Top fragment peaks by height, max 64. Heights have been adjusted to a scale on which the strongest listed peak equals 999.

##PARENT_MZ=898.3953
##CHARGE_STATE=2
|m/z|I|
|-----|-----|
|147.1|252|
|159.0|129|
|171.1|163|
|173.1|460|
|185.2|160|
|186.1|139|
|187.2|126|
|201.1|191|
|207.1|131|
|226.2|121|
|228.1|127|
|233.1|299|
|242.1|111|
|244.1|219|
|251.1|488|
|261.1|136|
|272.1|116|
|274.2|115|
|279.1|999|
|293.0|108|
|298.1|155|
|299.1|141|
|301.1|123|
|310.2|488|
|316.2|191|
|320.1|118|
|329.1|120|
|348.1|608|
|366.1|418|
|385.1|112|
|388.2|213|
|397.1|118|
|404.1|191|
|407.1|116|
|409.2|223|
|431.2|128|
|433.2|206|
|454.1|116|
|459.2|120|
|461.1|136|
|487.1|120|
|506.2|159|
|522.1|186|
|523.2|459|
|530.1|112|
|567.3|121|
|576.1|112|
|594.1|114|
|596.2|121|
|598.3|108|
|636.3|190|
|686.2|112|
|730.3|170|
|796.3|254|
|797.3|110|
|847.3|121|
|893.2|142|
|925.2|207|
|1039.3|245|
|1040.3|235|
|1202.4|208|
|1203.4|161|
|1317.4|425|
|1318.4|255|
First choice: YDSIDYNEC(+57.02)INVYK
Chance of being right: 0.99
Other candidates: none close
Mods: carbamidomethylation on C9 | Formula: C79H114N18O28S | Calculated monoisotopic mass: 1794.7771 Da | Error: -0.6 ppm | Explained intensity: 52% | Backbone bonds with an ion: 12 of 13 | Observed mass: 1794.776 Da | Order not shown by the fragments: Y1-D2
Labelled peaks: y1 147.1 | a2 251.1 | b2-H2O 261.1 | b2 279.1 | y2-NH3 293.0 | y2 310.2 | b3-H2O 348.1 | b3 366.1 | y3 409.2 | b4-H2O 461.1 | y4-NH3 506.2 | y4 523.2 | b5-H2O 576.1 | b5 594.1 | y5 636.3 | y6 796.3 | y6 iso1 797.3 | y7 925.2 | y8 1039.3 | y9 1202.4 | y9 iso1 1203.4 | y10 1317.4 | y10 iso1 1318.4

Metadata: Derived from Plasmodium berghei anka. Sample conditions: strain: ANKA; extract: anti-HA co-immunoprecipitation. MS2 resolution: low (0.5 m/z tolerance).